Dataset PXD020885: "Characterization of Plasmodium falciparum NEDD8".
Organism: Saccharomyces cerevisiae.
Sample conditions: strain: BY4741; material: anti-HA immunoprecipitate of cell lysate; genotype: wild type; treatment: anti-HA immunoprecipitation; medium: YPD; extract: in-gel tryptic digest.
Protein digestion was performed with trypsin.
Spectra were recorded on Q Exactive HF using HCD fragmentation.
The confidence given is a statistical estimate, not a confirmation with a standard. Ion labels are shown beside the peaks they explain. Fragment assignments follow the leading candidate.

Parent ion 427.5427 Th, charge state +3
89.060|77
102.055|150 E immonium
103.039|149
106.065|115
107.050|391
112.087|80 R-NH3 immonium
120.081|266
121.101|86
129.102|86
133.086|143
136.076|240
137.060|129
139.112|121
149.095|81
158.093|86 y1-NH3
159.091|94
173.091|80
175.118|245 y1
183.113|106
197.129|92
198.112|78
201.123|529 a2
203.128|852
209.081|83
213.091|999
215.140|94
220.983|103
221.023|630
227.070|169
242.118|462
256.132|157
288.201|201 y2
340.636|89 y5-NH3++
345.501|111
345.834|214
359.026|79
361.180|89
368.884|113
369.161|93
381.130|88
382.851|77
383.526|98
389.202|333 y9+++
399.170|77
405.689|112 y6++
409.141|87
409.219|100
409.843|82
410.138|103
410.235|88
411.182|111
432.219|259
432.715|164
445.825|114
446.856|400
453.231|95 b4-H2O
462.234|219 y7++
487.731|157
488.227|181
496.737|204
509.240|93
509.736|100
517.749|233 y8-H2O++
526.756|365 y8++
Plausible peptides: {"DLEIINQELR + a calcium ion in place of two protons (+37.947 Da) (site open)": "65%"}
Measured neutral mass: 1279.606 Da